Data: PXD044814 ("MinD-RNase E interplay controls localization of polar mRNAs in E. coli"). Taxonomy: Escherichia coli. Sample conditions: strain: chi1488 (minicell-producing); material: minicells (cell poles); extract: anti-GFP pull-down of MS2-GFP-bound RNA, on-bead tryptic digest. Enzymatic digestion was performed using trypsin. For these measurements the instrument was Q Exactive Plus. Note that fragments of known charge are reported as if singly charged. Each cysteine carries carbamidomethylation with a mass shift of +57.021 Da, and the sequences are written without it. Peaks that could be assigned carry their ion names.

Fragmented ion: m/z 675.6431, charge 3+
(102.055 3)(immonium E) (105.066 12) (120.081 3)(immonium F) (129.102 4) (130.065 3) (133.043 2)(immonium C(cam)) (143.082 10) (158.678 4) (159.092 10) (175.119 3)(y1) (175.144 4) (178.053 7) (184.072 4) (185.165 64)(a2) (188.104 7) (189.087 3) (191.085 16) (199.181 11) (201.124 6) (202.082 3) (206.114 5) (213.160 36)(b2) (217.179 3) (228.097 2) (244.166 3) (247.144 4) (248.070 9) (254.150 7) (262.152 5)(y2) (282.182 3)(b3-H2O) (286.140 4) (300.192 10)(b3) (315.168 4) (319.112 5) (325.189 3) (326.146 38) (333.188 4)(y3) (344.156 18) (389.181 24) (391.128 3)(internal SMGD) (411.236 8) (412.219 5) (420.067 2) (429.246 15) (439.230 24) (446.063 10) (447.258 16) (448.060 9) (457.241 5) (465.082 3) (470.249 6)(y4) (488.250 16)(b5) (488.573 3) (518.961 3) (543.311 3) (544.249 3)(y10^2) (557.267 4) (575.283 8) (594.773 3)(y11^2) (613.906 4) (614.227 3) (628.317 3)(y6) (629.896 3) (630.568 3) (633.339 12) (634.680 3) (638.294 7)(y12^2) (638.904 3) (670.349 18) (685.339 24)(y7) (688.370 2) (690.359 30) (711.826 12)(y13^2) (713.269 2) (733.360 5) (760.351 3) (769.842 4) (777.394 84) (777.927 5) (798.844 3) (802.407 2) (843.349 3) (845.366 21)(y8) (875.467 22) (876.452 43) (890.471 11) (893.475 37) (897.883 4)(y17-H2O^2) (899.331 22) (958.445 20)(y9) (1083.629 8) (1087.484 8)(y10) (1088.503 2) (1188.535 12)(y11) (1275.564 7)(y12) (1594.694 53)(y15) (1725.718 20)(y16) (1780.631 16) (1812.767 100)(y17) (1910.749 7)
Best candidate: VLSMGDFSTELCGGTHASR - 99%
Modifications: only the fixed ones | Precursor mass error: -0.8 ppm | Matched intensity: 39% | Backbone bonds with an ion: 16 of 18 | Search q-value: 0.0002 | Observed mass: 2023.907 Da